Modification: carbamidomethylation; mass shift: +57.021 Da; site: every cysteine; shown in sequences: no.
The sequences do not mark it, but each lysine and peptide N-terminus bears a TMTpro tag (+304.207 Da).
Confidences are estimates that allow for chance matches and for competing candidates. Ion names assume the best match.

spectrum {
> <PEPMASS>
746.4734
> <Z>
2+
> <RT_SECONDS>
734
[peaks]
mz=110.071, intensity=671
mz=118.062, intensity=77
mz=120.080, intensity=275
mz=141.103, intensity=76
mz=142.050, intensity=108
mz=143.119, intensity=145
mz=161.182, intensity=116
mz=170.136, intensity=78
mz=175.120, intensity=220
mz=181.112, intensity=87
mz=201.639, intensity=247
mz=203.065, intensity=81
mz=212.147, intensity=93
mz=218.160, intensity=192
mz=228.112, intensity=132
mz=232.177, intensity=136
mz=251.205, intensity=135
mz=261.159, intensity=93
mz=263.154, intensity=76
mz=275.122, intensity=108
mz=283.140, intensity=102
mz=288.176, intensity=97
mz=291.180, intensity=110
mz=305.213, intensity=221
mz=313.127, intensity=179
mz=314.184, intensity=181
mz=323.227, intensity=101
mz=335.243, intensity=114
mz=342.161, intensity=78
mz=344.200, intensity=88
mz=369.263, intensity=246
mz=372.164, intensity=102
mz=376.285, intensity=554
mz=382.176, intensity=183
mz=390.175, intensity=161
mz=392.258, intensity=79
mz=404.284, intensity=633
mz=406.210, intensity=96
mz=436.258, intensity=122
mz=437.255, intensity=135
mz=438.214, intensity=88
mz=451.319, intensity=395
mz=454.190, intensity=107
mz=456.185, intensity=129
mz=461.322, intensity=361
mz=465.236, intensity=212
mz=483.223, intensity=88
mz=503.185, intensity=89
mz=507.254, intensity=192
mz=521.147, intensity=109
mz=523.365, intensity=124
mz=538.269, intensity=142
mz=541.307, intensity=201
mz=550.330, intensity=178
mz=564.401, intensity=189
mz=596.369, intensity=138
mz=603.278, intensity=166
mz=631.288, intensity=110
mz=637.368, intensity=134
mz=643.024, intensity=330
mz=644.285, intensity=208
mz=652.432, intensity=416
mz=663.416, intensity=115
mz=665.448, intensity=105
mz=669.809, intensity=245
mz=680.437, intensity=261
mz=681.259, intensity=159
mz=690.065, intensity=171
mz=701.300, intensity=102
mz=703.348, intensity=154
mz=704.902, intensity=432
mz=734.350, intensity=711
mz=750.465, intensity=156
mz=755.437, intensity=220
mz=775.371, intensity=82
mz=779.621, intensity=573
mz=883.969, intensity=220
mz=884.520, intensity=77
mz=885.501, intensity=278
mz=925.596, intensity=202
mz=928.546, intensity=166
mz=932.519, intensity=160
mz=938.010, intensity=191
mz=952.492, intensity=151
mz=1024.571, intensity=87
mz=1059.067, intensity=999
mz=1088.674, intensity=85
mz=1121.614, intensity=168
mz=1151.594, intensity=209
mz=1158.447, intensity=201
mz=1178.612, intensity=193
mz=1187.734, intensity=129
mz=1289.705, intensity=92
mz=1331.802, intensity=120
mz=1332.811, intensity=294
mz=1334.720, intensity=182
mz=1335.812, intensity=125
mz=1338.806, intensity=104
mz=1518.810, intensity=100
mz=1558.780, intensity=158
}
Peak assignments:
| m/z | ion |
|---|---|
| 451.32 | y1 |
| 564.40 | y2 |
| 665.45 | y3 |
| 925.60 | y5 |
| 1088.67 | y6 |
| 404.28 | b1 |
| 680.44 | b3 |
| 928.55 | b5 |
| 376.29 | a1 |
| 652.43 | a3 |
| 120.08 | immonium F |
| 305.21 | whole tag |
Proposed sequence: VYLFTIK
Probability correct: 0.98
PTMs: only the fixed ones; Molecular formula: C61[13C]14H120N10[15N]4O16; Calculated mass: 1490.9358 Da; Share of listed intensity explained: 18%; Bonds covered: 6 of 6; Protein match: Integrin alpha-2 (ITGA2, P17301); Protein's organism: Homo sapiens; Measured neutral mass: 1490.932 Da

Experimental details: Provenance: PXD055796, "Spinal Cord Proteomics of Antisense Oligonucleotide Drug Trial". The sample originates from Homo sapiens. Conditions of this sample: run type: fraction series; material: spinal cord tissue; extract: high-pH reversed-phase peptide fraction; fraction: 55. The protein sample was treated with trypsin for digestion. The instrument in this experiment was Orbitrap Astral; ions were fragmented by HCD.